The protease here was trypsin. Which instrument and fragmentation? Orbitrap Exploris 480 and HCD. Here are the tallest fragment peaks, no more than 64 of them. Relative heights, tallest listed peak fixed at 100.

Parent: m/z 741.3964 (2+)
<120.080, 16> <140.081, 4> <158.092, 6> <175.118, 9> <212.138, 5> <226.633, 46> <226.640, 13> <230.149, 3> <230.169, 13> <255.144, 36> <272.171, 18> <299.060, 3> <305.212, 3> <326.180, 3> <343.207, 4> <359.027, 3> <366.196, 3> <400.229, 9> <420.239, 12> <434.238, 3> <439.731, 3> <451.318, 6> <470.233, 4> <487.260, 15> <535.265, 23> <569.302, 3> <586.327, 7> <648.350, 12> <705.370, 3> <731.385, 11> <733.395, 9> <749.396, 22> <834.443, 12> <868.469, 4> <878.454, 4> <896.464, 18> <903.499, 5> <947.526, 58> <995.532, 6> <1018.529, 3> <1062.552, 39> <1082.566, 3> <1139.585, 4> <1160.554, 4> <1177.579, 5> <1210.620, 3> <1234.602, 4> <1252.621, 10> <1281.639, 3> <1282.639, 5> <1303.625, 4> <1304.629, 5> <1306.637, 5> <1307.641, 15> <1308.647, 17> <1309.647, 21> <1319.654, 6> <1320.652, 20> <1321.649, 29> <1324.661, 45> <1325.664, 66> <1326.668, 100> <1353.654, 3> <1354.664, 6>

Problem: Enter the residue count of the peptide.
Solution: 11 residues in total.

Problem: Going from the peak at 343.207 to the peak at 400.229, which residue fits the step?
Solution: The residue mass of glycine (G) is 57.021, which matches the gap of 57.022.

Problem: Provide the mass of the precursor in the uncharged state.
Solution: 1480.778 Da, found by subtracting 1.00728 from the m/z and multiplying the difference by 2.

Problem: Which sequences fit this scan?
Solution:
1. [TMTpro]-DDITFVSGAPR (99%)

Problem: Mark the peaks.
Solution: 120.08 immonium F, 158.09 y1-NH3, 175.12 y1, 255.14 y2-NH3, 272.17 y2, 305.21 intact tag, 326.18 y3-NH3, 343.21 y3, 400.23 y4, 420.24 b1, 470.23 y5-NH3, 487.26 y5, 535.27 b2, 569.30 y6-NH3, 586.33 y6, 648.35 b3, 731.39 b4-H2O, 733.40 y7, 749.40 b4, 834.44 y8, 868.47 a5, 878.45 b5-H2O, 896.46 b5, 947.53 y9, 995.53 b6, 1062.55 y10, 1082.57 b7, 1139.59 b8, 1210.62 b9

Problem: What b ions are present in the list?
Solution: b1, b2, b3, b4, b5, b6, b7, b8 and b9.

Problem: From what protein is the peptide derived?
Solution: Integrin alpha-6 (Itga6, Q61739), residues 272 to 282.

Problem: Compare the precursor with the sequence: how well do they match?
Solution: The calculated m/z comes out at 741.3996, for an error of -4.3 ppm.

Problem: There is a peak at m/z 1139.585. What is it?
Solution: The ion at m/z 1139.585 is b8, corresponding to the first 8 residues (DDITFVSG), charge 1+.